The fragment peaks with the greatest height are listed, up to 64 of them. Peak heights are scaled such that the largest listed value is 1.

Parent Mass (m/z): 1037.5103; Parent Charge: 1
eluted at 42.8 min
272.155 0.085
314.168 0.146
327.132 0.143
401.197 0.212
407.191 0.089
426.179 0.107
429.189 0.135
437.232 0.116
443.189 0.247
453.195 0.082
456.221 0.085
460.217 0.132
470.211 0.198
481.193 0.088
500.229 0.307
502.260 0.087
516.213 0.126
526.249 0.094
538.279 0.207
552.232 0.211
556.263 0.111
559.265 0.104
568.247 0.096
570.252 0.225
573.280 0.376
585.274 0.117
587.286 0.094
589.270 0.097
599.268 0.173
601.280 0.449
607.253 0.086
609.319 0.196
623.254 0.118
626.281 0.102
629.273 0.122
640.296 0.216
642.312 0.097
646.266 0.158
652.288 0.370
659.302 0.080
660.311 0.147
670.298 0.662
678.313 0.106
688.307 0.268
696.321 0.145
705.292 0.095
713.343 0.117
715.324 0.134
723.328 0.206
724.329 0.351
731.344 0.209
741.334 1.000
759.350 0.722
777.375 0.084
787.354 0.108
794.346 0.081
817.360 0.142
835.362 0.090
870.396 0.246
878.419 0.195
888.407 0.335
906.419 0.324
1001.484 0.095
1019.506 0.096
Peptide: GELEATSAFL (prob. 99%)
Share of listed intensity explained: 51%
Backbone bonds with an ion: 6 of 9
Taxon: Homo sapiens
Measured neutral mass: 1036.503 Da
Peak annotations: [(741.334, "b8-H2O"), (759.350, "b8"), (670.298, "b7-H2O"), (601.280, "b6"), (573.280, "a6"), (888.407, "b9-H2O"), (906.419, "b9"), (500.229, "b5"), (688.307, "b7"), (401.197, "a4"), (731.344, "a8"), (538.279, "y5"), (609.319, "y6"), (878.419, "a9"), (660.311, "a7"), (314.168, "int(LEA)"), (429.189, "b4"), (437.232, "y4"), (1019.506, "prec-H2O"), (407.191, "int(TSAF)"), (272.155, "a3")]

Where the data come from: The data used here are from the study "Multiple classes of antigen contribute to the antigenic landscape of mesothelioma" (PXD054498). The biological material was derived from Homo sapiens. Sample conditions: material: pleural effusion cells; clinical group: epithelioid malignant pleural mesothelioma; extract: HLA class I peptides (W6/32 immunoprecipitation). The analysis was done without digesting the sample with a protease. The data come from Bruker Daltonics timsTOF series.